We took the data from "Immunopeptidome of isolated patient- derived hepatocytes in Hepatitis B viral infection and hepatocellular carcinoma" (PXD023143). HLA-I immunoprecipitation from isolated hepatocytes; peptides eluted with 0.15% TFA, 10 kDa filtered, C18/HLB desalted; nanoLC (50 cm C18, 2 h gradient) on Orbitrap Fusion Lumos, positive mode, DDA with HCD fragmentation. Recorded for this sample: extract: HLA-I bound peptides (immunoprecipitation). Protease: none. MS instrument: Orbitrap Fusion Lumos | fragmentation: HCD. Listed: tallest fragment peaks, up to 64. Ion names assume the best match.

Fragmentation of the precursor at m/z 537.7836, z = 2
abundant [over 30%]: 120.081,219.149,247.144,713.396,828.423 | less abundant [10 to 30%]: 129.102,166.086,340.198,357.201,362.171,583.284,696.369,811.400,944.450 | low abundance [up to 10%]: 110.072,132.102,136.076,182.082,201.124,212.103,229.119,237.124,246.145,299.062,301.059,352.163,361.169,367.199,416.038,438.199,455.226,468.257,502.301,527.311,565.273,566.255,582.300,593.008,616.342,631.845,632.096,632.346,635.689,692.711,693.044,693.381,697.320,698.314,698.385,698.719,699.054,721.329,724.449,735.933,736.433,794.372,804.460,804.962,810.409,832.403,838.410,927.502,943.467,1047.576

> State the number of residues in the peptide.
It has 9 residues.

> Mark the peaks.
219.149 -> a(2); 120.081 -> imm F; 713.396 -> y(6); 828.423 -> y(7); 247.144 -> b(2); 362.171 -> b(3); 696.369 -> y(6)-NH3; 357.201 -> y(6)++; 340.198 -> PNK internal; 468.257 -> PNKQ internal; 502.301 -> y(4); 455.226 -> DPNK internal; 582.300 -> PNKQN internal; 616.342 -> y(5); 943.467 -> b(8); 246.145 -> y(2); 229.119 -> y(2)-NH3; 212.103 -> PN internal; 810.409 -> y(7)-H2O; 132.102 -> y(1)

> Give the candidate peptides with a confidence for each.
FVDPNKQNL
Match confidence: 99%
Other contenders: none in contention

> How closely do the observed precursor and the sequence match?
The calculated m/z comes out at 537.7826, for an error of +1.9 ppm.

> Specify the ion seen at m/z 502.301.
The identity of the m/z 502.301 peak is y(4): the last 4 residues (KQNL), charge 1+.

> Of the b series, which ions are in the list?
b2, b3 and b8.